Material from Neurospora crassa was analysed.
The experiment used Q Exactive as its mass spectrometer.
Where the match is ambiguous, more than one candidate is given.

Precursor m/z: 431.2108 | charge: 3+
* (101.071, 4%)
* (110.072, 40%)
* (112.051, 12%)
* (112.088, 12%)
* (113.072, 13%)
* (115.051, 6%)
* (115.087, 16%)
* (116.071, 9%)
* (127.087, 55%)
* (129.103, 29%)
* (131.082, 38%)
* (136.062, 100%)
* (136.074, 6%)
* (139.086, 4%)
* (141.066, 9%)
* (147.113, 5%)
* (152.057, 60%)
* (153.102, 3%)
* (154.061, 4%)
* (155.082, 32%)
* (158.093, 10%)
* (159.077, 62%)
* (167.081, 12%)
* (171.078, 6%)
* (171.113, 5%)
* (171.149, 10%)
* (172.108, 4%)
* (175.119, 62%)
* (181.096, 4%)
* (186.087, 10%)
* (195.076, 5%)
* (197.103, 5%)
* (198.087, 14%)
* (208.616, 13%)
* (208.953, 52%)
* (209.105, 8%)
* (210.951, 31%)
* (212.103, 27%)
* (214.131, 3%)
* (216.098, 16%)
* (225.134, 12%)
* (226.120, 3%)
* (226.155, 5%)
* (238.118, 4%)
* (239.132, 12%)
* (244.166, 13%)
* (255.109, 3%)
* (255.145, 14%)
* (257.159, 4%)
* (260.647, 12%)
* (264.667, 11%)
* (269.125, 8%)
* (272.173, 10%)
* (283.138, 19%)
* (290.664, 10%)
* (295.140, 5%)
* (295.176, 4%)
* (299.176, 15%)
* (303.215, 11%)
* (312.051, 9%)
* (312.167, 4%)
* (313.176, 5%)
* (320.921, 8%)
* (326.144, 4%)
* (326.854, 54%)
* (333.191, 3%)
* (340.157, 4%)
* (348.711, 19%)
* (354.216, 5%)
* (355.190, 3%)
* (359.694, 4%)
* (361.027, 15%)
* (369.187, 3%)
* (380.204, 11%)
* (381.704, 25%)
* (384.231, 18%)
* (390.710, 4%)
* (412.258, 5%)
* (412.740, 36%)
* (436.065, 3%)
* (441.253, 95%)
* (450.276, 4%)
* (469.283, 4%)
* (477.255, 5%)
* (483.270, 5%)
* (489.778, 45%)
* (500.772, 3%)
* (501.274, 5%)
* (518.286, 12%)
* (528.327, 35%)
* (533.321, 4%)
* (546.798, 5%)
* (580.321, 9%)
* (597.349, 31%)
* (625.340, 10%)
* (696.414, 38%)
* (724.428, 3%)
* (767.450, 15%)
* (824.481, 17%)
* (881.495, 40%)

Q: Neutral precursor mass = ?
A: Computed: 1290.611 Da. Method: (m/z − 1.00728) × 3.

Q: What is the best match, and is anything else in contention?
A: TGGPGGAVS(+79.97)PQKR (0.99)

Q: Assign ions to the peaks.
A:
101.071,Q immonium
112.088,R-NH3 immonium
115.051,int(GG)
127.087,int(GP-CO)
131.082,a2
141.066,b2-H2O
155.082,int(GP)
158.093,y1-NH3
159.077,b2
171.113,int(AV)
175.119,y1
186.087,int(GGA)
198.087,b3-H2O
212.103,int(GGP)
216.098,b3
226.120,int(PQ)
257.159,int(QK)
264.667,y4^2
269.125,int(GGPG)
283.138,int(PGGA)
295.140,b4-H2O
299.176,y5-H3PO4^2
303.215,y2
348.711,y6-H3PO4^2
354.216,int(PQK)
384.231,y7-H3PO4^2
412.740,y8-H3PO4^2
441.253,y9-H3PO4^2
489.778,y10-H3PO4^2
518.286,y11-H3PO4^2
528.327,y4
546.798,y12-H3PO4^2
597.349,y5-H3PO4
696.414,y6-H3PO4
767.450,y7-H3PO4
824.481,y8-H3PO4
881.495,y9-H3PO4